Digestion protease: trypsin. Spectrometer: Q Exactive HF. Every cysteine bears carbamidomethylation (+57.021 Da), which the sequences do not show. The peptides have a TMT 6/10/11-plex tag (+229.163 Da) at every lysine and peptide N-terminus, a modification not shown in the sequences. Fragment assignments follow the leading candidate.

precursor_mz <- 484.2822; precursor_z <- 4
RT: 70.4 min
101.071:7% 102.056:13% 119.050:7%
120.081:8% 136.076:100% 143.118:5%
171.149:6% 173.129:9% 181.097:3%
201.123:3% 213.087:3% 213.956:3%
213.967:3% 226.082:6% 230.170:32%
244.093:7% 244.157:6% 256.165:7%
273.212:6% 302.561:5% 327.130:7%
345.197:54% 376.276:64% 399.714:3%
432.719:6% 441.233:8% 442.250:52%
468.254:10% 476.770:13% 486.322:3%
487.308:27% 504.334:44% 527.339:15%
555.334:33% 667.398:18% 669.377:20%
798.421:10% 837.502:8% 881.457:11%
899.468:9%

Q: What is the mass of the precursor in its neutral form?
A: Multiplying (m/z − 1.00728) by 4 gives a neutral mass of 1933.100 Da.

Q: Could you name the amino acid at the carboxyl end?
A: K = lysine.

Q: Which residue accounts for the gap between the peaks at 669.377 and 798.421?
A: The step is 129.044; glutamate (E) has residue mass 129.043 and matches it.

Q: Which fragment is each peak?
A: 136.076 (imm(Y)), 376.276 (y1), 345.197 (b1), 442.250 (b2), 504.334 (y2), 555.334 (b3), 230.170 (tag ion), 487.308 (y2-NH3), 669.377 (b4), 667.398 (y3), 527.339 (a3), 102.056 (imm(E)), 881.457 (b6-H2O), 798.421 (b5), 173.129 (internal TV-CO), 899.468 (b6), 837.502 (y5), 244.093 (internal NE), 101.071 (imm(Q)), 256.165 (internal VVG), 226.082 (internal NE-H2O), 244.157 (y2-NH3^2+), 201.123 (internal TV), 486.322 (y2-H2O)

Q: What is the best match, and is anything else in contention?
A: DPLNETVVGLYQK
Posterior probability: 99%
Lower-ranked matches: n/a

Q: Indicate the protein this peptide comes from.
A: Myosin-2 (Myh2, G3UW82), residues 602 to 614 (not unique: other genes encoding it, 6).

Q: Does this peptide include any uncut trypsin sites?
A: There are none.